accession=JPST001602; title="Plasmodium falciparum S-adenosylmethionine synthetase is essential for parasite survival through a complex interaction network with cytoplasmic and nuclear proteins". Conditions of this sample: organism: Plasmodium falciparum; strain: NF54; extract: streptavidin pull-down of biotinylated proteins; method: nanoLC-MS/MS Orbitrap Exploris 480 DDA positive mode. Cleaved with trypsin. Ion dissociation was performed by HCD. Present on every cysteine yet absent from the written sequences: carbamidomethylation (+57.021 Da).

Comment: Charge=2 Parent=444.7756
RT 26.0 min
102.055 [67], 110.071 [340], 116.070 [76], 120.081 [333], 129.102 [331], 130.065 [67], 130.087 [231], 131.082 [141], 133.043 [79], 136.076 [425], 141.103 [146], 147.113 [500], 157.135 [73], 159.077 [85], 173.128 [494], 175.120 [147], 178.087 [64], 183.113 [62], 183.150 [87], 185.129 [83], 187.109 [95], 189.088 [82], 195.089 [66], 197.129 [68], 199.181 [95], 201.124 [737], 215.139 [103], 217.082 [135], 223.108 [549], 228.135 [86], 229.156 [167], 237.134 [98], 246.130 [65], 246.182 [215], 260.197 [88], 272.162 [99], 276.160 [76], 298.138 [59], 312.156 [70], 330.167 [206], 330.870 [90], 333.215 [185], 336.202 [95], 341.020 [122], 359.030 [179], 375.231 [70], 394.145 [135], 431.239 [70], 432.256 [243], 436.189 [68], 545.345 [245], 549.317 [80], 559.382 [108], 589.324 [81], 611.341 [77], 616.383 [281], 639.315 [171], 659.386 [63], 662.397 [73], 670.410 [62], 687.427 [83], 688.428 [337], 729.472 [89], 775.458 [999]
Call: ISEILSVK, probability 99%
Chemical formula: C40H73N9O13 | Calculated mass: 887.5328 Da | Precursor error: +4.3 ppm | Intensity explained: 48% | Backbone bonds with an ion: 6 of 7
Marked peaks:
147.11 y1
246.18 y2
333.22 y3
559.38 y5
688.43 y6
775.46 y7
201.12 b2
330.17 b3
129.10 y1-H2O
130.09 y1-NH3
229.16 y2-NH3
215.14 y4-NH3^2
670.41 y6-H2O
336.20 y6-NH3^2
183.11 b2-H2O
312.16 b3-H2O
173.13 a2
187.11 internal SV
189.09 internal SE-CO
217.08 internal SE
102.06 immonium E